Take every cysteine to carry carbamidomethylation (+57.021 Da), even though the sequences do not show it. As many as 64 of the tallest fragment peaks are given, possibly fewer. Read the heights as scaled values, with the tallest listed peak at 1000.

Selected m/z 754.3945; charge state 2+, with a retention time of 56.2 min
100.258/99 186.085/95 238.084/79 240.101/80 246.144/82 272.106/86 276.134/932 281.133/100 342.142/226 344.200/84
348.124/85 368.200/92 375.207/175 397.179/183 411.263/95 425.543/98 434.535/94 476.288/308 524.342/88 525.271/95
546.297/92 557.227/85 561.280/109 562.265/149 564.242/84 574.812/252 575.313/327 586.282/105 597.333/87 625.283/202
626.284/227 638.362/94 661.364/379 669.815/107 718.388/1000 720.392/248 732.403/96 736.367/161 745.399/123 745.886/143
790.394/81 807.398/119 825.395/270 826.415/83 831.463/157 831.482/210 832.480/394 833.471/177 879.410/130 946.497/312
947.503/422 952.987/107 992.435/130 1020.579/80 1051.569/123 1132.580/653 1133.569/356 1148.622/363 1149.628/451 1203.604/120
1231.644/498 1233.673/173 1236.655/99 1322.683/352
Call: FQVWDLGGQTSIR selected as M+1 [0.90]
Theoretical neutral mass: 1505.7627 Da
Observed mass: 1506.774 Da (M+1 peak)
Order not fixed by the main ion series: F1-Q2, G8-Q9, T10-R13
Assignments: b2 276.13 | b3 375.21 | y4 476.29 | b4 561.28 | y6 661.36 | y7 718.39 | y8 831.46 | y9 946.50 | y9 13C 947.50 | y10 1132.58 | y11 1231.64

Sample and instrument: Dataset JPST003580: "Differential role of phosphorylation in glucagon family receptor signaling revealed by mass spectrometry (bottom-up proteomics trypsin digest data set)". Sample origin: Homo sapiens. Sample details: strain: FreeStyle 293-F; material: cells; treatment: glucagon (1-29); dose: 1 µM; time: 10 min. The digesting enzyme was trypsin.